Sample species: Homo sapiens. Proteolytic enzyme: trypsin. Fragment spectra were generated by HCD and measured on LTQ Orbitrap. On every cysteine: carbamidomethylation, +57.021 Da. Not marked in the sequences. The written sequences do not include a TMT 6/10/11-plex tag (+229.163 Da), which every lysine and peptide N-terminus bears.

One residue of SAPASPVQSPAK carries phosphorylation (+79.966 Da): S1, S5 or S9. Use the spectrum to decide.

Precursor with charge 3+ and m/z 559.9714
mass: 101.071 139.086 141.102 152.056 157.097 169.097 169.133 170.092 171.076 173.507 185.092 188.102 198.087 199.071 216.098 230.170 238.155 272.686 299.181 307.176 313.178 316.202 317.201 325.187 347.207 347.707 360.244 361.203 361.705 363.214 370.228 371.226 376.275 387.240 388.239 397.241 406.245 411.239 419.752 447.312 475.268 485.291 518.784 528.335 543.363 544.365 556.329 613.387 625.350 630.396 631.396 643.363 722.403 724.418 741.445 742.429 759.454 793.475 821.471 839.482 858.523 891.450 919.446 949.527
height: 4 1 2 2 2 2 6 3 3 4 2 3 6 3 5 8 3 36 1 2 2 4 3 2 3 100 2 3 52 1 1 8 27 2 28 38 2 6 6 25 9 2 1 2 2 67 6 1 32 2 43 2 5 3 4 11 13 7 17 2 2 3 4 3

The assignment to S5 agrees with b1 at 317.201, b2 at 388.239 and b4 at 556.329, while the assignment to S1 does not. Modification at S5 explains y4 at 631.396, y5 at 759.454 and b7 at 919.446; modification at S9 does not. The site is S5, and the peptide is written SAPAS[Phospho]PVQSPAK.

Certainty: 99%
Annotated peaks:
  101.071 Imm-Q
  141.102 internal-AP-CO
  157.097 internal-SP-CO
  169.097 internal-AP
  185.092 internal-SP
  188.102 internal-QS-CO
  198.087 internal-QS-H2O
  216.098 internal-QS
  230.170 whole tag
  272.686 y3++
  316.202 y4++
  317.201 b1
  325.187 internal-PVQ
  360.244 a2
  370.228 b2-H2O
  371.226 y5-H2O++
  376.275 y1
  388.239 b2
  447.312 y2
  485.291 b3
  528.335 a4
  544.365 y3
  556.329 b4
  613.387 y4-H2O
  625.350 b5-H3PO4
  631.396 y4
  722.403 b6-H3PO4
  741.445 y5-H2O
  742.429 y5-NH3
  759.454 y5
  821.471 b7-H3PO4
  858.523 y6
  891.450 a7
  919.446 b7
  949.527 b8-H3PO4